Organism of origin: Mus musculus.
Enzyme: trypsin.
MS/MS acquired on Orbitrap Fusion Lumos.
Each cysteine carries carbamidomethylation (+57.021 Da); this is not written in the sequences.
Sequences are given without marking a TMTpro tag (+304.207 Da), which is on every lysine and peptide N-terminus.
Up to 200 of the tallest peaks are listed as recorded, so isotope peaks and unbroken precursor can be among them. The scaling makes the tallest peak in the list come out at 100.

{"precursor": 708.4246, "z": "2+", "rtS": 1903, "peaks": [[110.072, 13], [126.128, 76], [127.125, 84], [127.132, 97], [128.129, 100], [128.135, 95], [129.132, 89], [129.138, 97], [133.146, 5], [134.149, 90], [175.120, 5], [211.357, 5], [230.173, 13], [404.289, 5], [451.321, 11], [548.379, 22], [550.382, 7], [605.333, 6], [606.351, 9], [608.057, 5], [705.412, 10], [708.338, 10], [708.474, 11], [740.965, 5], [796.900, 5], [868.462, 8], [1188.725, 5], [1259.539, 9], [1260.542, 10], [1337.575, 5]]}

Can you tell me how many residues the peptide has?
Peptide length = 7 residues.

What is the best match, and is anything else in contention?
VSDVYPK (probable, 95%)

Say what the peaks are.
128.129: reporter ion
129.138: reporter ion
127.132: reporter ion
128.135: reporter ion
134.149: reporter ion
129.132: reporter ion
127.125: reporter ion
126.128: reporter ion
548.379: y2
451.321: y1
705.412: b4
606.351: b3
868.462: b5
133.146: reporter ion
404.289: b1

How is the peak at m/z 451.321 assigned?
m/z 451.321 is y1: the last residue (K), charge 1+.

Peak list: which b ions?
b1, b3, b4 and b5.

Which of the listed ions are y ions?
y1 and y2.

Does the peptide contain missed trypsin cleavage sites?
No.